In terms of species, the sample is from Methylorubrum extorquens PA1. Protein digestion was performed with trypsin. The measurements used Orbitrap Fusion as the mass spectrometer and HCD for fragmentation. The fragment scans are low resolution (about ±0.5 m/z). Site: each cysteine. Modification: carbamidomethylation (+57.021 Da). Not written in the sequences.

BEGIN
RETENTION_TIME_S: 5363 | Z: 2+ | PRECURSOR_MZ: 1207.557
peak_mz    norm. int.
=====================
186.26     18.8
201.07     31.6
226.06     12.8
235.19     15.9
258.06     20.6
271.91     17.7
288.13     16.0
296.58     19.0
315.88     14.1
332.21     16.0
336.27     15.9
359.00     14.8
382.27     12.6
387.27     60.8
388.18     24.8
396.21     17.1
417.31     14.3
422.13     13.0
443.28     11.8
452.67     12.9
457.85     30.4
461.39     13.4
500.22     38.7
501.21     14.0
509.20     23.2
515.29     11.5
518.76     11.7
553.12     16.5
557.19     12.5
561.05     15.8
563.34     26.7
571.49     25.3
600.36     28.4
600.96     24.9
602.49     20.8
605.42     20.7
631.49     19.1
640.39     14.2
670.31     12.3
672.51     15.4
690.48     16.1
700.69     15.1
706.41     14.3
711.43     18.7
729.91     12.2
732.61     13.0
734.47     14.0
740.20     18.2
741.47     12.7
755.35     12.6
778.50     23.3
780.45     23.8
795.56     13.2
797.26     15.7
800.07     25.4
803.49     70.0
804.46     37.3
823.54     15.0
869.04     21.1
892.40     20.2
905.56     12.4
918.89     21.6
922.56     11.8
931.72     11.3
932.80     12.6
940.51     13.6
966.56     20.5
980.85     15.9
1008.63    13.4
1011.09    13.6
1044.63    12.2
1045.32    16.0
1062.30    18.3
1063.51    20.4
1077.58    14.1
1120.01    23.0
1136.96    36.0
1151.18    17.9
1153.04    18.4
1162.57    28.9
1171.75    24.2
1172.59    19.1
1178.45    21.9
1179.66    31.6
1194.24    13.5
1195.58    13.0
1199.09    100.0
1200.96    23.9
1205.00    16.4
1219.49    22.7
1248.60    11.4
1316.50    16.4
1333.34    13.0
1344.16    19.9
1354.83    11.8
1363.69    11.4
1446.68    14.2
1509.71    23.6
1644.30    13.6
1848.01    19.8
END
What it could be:
- DAAEIAFSTPYGEMQPTGMEIR (confidence 0.99)
Mods: none
Calculated monoisotopic mass: 2413.0930 Da
Intensity explained: 20%
Bonds covered: 11 of 21
Neutral mass: 2413.099 Da
Order taken from the database: D1-A3, F7-Y11, G12-M14, G18-M19, I21-R22
Annotated peaks: 288.13 -> y_2, 417.31 -> y_3, 605.42 -> y_5, 706.41 -> y_6, 803.49 -> y_7, 931.72 -> y_8, 1248.60 -> y_11, 922.56 -> y_16++, 258.06 -> b_3, 387.27 -> b_4, 500.22 -> b_5, 571.49 -> b_6, 1044.63 -> y_9-H2O, 690.48 -> a_7, 501.21 -> b_5 isotope, 804.46 -> y_7 isotope